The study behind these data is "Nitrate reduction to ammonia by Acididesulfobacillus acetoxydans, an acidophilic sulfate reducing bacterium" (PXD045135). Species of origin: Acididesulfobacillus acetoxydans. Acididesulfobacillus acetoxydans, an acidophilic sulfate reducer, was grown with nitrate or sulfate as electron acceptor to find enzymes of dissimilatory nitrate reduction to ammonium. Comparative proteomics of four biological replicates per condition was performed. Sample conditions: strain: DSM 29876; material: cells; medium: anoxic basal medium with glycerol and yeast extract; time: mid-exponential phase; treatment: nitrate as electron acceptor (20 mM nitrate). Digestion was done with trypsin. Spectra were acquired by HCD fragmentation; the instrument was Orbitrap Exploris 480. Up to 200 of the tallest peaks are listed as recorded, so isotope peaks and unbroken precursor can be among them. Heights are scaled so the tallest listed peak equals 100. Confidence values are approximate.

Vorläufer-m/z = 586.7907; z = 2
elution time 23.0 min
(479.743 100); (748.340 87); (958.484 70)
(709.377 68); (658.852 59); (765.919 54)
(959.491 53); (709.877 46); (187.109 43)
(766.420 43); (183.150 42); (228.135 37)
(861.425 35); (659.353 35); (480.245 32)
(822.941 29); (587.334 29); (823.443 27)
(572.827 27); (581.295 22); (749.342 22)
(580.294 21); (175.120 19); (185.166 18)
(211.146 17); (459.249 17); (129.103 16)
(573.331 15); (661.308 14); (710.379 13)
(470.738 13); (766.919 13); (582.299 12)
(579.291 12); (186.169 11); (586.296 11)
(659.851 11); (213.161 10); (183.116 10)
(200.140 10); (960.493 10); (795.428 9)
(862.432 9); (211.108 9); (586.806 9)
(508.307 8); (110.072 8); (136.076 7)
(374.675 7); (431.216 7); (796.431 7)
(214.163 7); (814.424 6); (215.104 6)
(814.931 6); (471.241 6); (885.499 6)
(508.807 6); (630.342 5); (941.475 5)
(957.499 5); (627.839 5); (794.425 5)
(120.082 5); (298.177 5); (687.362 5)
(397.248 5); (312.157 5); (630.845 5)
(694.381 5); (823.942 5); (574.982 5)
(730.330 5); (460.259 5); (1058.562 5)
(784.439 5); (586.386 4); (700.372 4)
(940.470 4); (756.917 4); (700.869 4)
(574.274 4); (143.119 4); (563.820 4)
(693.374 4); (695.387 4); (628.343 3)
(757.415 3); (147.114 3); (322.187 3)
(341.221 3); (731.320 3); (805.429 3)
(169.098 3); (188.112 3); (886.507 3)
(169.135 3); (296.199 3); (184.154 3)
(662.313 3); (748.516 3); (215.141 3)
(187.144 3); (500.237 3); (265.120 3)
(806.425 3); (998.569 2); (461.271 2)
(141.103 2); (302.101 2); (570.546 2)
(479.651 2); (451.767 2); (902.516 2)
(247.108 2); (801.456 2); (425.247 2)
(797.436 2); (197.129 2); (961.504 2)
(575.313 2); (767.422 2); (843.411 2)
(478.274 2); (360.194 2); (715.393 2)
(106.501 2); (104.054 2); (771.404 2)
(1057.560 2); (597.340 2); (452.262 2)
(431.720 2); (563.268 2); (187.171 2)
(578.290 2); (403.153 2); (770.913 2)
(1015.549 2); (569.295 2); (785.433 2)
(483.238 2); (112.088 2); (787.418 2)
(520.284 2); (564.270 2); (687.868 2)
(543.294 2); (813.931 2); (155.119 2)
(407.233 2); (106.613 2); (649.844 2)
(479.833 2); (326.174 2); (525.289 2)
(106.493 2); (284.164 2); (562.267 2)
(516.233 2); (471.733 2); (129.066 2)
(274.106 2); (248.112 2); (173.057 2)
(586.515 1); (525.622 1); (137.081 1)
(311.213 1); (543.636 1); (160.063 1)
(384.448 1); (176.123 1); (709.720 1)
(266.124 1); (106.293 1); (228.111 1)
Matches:
1. DVPLSSDHFR - 99%
Modified residues: none
Theoretical neutral mass: 1171.5622 Da
Intensity explained: 43%
Bond coverage: 8 of 9
Protein's organism: Acididesulfobacillus acetoxydans
Measured neutral mass: 1171.567 Da
Order taken from the database: D1-V2
Peak identities: y8++ 479.743, y6 748.340, y8 958.484, y8 isotope 959.491, a2 187.109, internal PL-CO 183.150, y7 861.425, y8++ isotope 480.245, b6-H2O 581.295, y6 isotope 749.342, y1 175.120, internal PL 211.146, y3 459.249, y5 661.308, y8-H2O++ 470.738, b6-H2O isotope 582.299, y8 2nd isotope 960.493, y7 isotope 862.432, imm H 110.072, y6++ 374.675, y7++ 431.216, b2 215.104, y8-H2O++ isotope 471.241, imm F 120.082, internal PLS 298.177, internal VPLS 397.248, b3 312.157, y6-H2O 730.330, y8-H2O 940.470, y4 574.274, y2 322.187, y6-NH3 731.320, a2 isotope 188.112, internal VP-CO 169.135, internal PL-CO isotope 184.154, y5 isotope 662.313, internal PLSSD 500.237, internal VP 197.129, y8 3rd isotope 961.504, y7-H2O 843.411, y7++ isotope 431.720, imm R-NH3 112.088, b4-H2O 407.233, a3 284.164, y1 isotope 176.123